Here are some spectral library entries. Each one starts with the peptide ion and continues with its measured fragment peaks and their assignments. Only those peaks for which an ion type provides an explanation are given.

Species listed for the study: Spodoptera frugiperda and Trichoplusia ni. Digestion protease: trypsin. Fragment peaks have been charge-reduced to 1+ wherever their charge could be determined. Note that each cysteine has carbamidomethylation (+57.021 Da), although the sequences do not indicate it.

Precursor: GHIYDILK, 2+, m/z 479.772
110.072	19	imm H
129.102	28	y1-H2O
130.086	32	y1-NH3
136.076	18	imm Y
147.113	35	y1
167.093	32	a2
195.088	100	b2
199.180	4	int(IL-CO)
201.123	3	int(DI-CO)
223.155	4	int(HI-CO)
227.175	3	int(IL)
229.118	3	int(DI)
242.186	3	y2-H2O
249.159	4	int(IY-CO)
251.103	12	int(YD-CO)
251.149	4	int(HI)
260.197	19	y2
277.154	5	int(IY)
279.097	9	int(YD)
290.161	4	b3-H2O
308.172	30	b3
342.202	2	int(DIL)
373.281	7	y3
392.181	38	int(IYD)
471.234	3	b4
488.308	4	y4
505.265	5	int(IYDI)
529.241	4	int(HIYD)
558.268	2	a5
568.250	3	b5-H2O
586.262	27	b5
651.371	8	y5
671.350	6	a6
699.345	9	b6
764.456	8	y6
901.512	2	y7
Conf.: 0.99

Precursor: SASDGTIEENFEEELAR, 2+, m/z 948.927
120.081	22	imm F
131.082	22	a2
159.077	30	b2
175.119	32	y1
185.128	8	int(LA)
203.067	8	int(SD)
215.139	7	int(TI)
228.098	7	b3-H2O
243.133	9	int(IE)
246.107	7	b3
246.156	12	y2
256.092	8	int(ASD-H2O)
274.101	8	int(ASD)
343.125	20	b4-H2O
359.240	16	y3
361.135	11	b4
488.287	16	y4
501.194	19	b6-H2O
519.203	6	b6
614.279	5	b7-H2O
617.327	18	y5
746.368	14	y6
893.436	19	y7
990.453	7	y8-NH3
1007.482	37	y8
1118.503	12	y9-H2O
1136.523	52	y9
1247.552	14	y10-H2O
1265.565	100	y10
1378.649	48	y11
1479.702	11	y12
1536.714	17	y13
Conf.: 0.99

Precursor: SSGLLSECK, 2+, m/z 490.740
129.102	52	y1-H2O
130.086	26	y1-NH3
133.043	21	imm C(cam)
147.076	70	a2
147.113	48	y1
157.061	29	b2-H2O
175.071	34	b2
214.082	72	b3-H2O
232.093	36	b3
289.133	13	y2-H2O
307.144	100	y2
418.174	21	y3-H2O
436.187	16	y3
523.218	73	y4
636.301	59	y5
806.407	29	y7
Conf.: 0.99

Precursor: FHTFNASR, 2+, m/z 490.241
110.072	88	imm H
112.087	3	imm R-NH3
120.081	21	imm F
158.093	9	y1-NH3
159.077	3	int(AS)
175.119	24	y1
186.087	4	int(NA)
221.129	3	int(TF-CO)
224.119	2	y4++
239.113	9	int(HT)
245.125	6	y2-NH3
249.124	3	int(TF)
257.140	32	a2
262.151	3	y2
285.135	100	b2
316.161	3	y3-NH3
333.186	3	y3
345.155	2	int(TFN-H2O)
363.166	4	int(TFN)
368.173	4	b3-H2O
386.183	6	b3
430.205	5	y4-NH3
434.201	5	int(TFNA)
447.232	9	y4
577.274	2	y5-NH3
594.300	35	y5
677.333	17	y6-H2O
695.347	92	y6
814.396	46	y7-H2O
832.405	17	y7
Conf.: 0.99

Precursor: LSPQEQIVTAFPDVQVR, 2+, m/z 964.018
120.081	7	imm F
175.119	18	y1
185.165	17	int(IV-CO)
198.124	10	int(PQ-CO)
200.139	4	int(VQ-CO)
201.123	5	b2
213.160	11	int(IV)
226.118	58	int(PQ)
228.134	4	int(VQ)
258.109	11	int(QE)
274.187	4	y2
313.150	4	int(SPQ)
355.161	48	int(PQE)
386.168	6	int(QEQ)
402.245	8	y3
440.212	6	int(PDVQ)
442.192	6	int(SPQE)
483.219	47	int(PQEQ)
501.314	56	y4
596.303	20	int(PQEQI)
665.324	6	b6-H2O
683.335	10	b6
695.373	6	int(PQEQIV)
696.368	8	y6-NH3
713.393	53	y6
778.409	5	b7-H2O
796.421	5	b7
860.462	42	y7
931.499	36	y8
1014.529	4	y9-H2O
1032.546	86	y9
1131.615	100	y10
1244.699	41	y11
1355.740	9	y12-NH3
1372.757	23	y12
1483.778	4	y13-H2O
1501.801	24	y13
Conf.: 0.99